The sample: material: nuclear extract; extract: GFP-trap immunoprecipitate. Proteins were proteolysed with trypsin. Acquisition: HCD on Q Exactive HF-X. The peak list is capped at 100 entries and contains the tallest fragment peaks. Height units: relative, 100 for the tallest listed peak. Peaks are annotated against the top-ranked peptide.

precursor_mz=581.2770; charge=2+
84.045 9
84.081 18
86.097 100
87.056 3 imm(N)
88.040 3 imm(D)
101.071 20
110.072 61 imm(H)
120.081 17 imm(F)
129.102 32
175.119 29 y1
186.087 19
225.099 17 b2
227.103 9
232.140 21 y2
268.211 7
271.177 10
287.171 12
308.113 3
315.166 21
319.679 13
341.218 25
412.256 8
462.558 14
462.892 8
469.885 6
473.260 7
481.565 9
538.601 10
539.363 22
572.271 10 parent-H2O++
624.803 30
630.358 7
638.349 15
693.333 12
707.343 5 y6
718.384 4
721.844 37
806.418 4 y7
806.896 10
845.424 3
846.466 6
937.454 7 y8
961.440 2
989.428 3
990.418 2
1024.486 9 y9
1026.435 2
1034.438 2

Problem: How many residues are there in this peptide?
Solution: 10 residues in total.

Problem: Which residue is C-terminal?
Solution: Arginine (R)

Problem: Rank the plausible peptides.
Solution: HSMVNVFDGR, probability 99%
Likely also present: FKQEPEDDLPEAPPK/3 at m/z 580.62, with 341.218 (y3), 412.256 (y4), 638.349 (y6), 989.428 (b8)